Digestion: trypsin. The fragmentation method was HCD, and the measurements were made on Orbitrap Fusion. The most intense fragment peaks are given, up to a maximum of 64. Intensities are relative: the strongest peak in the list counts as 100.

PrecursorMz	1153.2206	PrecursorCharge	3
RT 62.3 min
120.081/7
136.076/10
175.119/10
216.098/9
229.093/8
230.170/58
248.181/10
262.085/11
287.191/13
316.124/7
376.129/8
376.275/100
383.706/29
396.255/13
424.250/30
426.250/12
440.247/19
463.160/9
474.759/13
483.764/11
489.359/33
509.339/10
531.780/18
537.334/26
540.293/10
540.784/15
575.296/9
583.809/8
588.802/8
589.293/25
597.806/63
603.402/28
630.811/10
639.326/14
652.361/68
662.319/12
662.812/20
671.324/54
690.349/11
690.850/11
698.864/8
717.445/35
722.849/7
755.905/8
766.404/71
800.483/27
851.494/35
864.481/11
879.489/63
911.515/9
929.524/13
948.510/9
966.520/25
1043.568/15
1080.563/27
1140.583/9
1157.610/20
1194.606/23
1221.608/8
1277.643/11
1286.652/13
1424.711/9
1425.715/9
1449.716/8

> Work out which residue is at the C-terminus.
K, that is, lysine.

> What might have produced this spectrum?
[TMT6plex]-GHLDNISNNM[Oxidation]FIGATNYENNEM[Oxidation]NNIK[TMT6plex]
Estimated confidence: secure, 99%

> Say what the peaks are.
- imm. F, 120.081
- imm. Y, 136.076
- int(TN), 216.098
- int(NN), 229.093
- intact tag, 230.170
- int(NM[Oxidation]), 262.085
- b1, 287.191
- int(SNN), 316.124
- int(NNM[Oxidation]), 376.129
- y1, 376.275
- b5 2+, 383.706
- a2, 396.255
- b2, 424.250
- b6 2+, 440.247
- int(SNNM[Oxidation]), 463.160
- b7-H2O 2+, 474.759
- b7 2+, 483.764
- y2, 489.359
- a3, 509.339
- b8-H2O 2+, 531.780
- b3, 537.334
- b8 2+, 540.784
- b9-H2O 2+, 588.802
- b9-NH3 2+, 589.293
- b9 2+, 597.806
- y3, 603.402
- b4, 652.361
- b10-H2O 2+, 662.319
- b10-NH3 2+, 662.812
- b10 2+, 671.324
- y4, 717.445
- b5, 766.404
- y5-CH4SO, 800.483
- a6, 851.494
- y5, 864.481
- b6, 879.489
- y6-CH4SO, 929.524
- b7-H2O, 948.510
- b7, 966.520
- y7-CH4SO, 1043.568
- b8, 1080.563
- y8-CH4SO, 1157.610
- b9, 1194.606
- y8, 1221.608
- b10-CH4SO, 1277.643
- y9-CH4SO, 1286.652
- b11-CH4SO, 1424.711
- b11-CH4SO M+1, 1425.715
- y10-CH4SO, 1449.716

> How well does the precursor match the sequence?
Compared with the calculated m/z (1153.2221), the error amounts to -1.3 ppm.

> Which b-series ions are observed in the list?
b1, b2, b3, b4, b5, b6, b7, b8, b9 and b10.

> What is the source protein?
Aconitate hydratase, mitochondrial (mAcon1, Q9VIE8), residues 616 to 641.